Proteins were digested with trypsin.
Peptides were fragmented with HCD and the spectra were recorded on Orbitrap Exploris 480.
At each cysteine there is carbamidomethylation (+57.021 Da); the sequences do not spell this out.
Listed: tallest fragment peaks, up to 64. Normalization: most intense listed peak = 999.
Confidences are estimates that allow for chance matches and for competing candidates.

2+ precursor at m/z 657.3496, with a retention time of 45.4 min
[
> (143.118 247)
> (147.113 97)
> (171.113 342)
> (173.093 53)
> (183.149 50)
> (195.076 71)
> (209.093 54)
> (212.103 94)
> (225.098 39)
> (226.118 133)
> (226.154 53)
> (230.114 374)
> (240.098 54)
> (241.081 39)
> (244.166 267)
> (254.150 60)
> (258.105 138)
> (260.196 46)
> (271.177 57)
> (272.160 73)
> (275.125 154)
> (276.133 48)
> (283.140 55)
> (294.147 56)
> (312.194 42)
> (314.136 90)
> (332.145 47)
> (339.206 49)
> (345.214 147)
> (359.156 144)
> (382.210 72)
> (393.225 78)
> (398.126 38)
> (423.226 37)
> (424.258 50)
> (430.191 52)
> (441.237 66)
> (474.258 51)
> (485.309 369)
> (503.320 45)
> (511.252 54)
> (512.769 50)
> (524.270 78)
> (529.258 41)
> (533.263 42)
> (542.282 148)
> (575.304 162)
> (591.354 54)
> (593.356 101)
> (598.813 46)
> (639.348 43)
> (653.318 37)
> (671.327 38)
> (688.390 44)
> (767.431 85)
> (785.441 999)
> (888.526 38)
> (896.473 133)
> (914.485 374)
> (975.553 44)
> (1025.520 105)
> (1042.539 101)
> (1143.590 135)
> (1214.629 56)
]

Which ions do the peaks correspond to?
147.113	y1 +K
244.166	y2 +P
345.214	y3 +T
474.258	y4 +E
575.304	y5 +T
688.390	y6 +I
785.441	y7 +P
393.225	y7++
914.485	y8 +E
1042.539	y9 +Q
1143.590	y10 +T
1214.629	y11 +A
171.113	b2 +VA
272.160	b3 +T
529.258	b5 +QE
226.154	y2-H2O
767.431	y7-H2O
896.473	y8-H2O
1025.520	y9-NH3
512.769	y9-H2O++
598.813	y11-H2O++
254.150	b3-H2O
382.210	b4-H2O
511.252	b5-H2O
143.118	a2
173.093	int. AT
212.103	int. TQ-H2O
230.114	int. TQ
312.194	int. PIT
314.136	int. TET-H2O
332.145	int. TET
359.156	int. TQE
430.191	int. ATQE
441.237	int. EPIT
542.282	int. PITET

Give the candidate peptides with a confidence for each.
1. VATQEPITETPK (99%)

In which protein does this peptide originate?
Uncharacterized protein (A0A8R2C9S3), residues 341 to 352; the same sequence is also encoded elsewhere (other genes: 2).

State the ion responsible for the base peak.
m/z 785.441 = y7; the last 7 residues (PITETPK), charge 1+.